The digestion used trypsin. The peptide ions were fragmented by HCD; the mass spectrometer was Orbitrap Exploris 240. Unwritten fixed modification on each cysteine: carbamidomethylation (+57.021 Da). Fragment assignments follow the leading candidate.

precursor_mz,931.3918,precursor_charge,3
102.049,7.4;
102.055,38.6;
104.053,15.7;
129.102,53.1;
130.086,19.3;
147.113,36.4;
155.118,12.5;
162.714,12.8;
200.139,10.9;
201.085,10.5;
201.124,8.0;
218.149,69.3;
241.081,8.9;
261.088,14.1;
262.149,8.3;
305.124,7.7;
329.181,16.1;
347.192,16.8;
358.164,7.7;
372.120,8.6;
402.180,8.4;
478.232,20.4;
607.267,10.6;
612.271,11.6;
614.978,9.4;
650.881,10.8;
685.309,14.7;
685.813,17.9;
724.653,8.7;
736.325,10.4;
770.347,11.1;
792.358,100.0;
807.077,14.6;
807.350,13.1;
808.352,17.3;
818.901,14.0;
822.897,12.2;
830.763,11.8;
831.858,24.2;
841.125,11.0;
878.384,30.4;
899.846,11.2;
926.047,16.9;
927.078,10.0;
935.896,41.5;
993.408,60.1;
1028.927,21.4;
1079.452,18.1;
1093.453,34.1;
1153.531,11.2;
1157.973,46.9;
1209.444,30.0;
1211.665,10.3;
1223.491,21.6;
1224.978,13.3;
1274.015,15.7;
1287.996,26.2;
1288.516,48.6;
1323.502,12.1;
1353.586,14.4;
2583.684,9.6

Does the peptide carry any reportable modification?
Yes, report cyclisation to pyroglutamate on the N-terminus.

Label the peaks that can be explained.
147.11 = y1, 218.15 = y2, 347.19 = y3, 478.23 = y4, 607.27 = y5, 736.33 = y6, 807.35 = y7, 1209.44 = y11, 372.12 = b3, 770.35 = b6, 685.31 = b11^2, 792.36 = b13^2, 878.38 = b15^2, 935.90 = b16^2, 993.41 = b17^2, 1028.93 = b18^2, 1093.45 = b19^2, 1157.97 = b20^2, 1223.49 = b21^2, 1288.00 = b22^2, 129.10 = y1-H2O, 130.09 = y1-NH3, 200.14 = y2-H2O, 201.12 = y2-NH3, 329.18 = y3-H2O, 612.27 = b10-NH3^2, 201.09 = int(AE), 261.09 = int(ME), 102.06 = Imm-E, 104.05 = Imm-M, 685.81 = b11^2+i

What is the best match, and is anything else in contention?
(pyro)-QMERLERENAEVDGDDDAEEMEAK
Estimated confidence: secure, 99%

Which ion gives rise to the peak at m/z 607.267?
You are looking at y5 at m/z 607.267, which corresponds to the last 5 residues (EMEAK), charge 1+.

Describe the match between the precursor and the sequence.
A theoretical m/z of 931.3922 puts the error at -0.5 ppm.

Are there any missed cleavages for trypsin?
2; cleavage was missed after R4 and R7.